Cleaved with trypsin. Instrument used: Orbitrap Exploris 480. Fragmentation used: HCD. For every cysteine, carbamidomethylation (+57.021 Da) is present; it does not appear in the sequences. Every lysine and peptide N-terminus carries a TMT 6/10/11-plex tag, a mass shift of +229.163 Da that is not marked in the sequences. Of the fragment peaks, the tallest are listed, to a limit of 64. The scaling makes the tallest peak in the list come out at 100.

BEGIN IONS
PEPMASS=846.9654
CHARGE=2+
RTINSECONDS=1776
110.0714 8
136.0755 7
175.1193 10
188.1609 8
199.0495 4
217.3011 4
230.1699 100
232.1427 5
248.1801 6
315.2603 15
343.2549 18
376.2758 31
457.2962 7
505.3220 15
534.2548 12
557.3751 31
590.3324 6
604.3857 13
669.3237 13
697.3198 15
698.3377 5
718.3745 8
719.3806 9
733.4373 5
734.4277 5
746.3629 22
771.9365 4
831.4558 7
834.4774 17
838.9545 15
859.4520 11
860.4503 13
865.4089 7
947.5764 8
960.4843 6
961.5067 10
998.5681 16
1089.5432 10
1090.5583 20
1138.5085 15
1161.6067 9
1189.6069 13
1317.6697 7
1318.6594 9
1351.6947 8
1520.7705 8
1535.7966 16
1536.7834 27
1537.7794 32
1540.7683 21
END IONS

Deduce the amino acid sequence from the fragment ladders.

Neutral precursor mass: 1691.916 Da, from m/z 846.9654 at charge 2+.

y ions in order from the C-terminus, measured from water plus a proton (19.018):
y1 376.2758: +357.2580 = K(+229.16)
y2 505.3220: +129.0462 = E
y3 604.3857: +99.0637 = V
y4 733.4373: +129.0516 = E
y5 834.4774: +101.0401 = T
y6 947.5764: +113.0990 = L/I
Remainder from the last y ion to MH+: 745.35 = an unresolved gap

b series, N-terminal residue first, counted from a proton (1.007):
b1 343.2549: +342.2476 = L/I with the terminal +229.16
b2 457.2962: +114.0413 = N
b4 746.3629: +289.0667 = a gap that could be C(+57.02) + E
b5 859.4520: +113.0891 = L/I
b6 960.4843: +101.0323 = T
b7 1089.5432: +129.0589 = E
b9 1317.6697: +228.1265 = a gap that could be D + L/I, or E + V
The last b ion falls 357.24 short of MH+ minus water, which corresponds to K(+229.16)

From these steps alone: LN[289.0667]LTEVEK. L is written for L/I.

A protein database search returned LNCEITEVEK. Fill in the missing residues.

C(+57.02)E accounts for the 289.0667 gap (calc. 289.073).
Calculated mass 1691.917 Da; observed 1691.916 Da.

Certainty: 99%
Peak labels: 230.1699 [cleaved tag]; 315.2603 [a1]; 343.2549 [b1]; 376.2758 [y1]; 457.2962 [b2]; 505.3220 [y2]; 604.3857 [y3]; 718.3745 [a4]; 733.4373 [y4]; 746.3629 [b4]; 831.4558 [a5]; 834.4774 [y5]; 859.4520 [b5]; 947.5764 [y6]; 960.4843 [b6]; 1089.5432 [b7]; 1317.6697 [b9]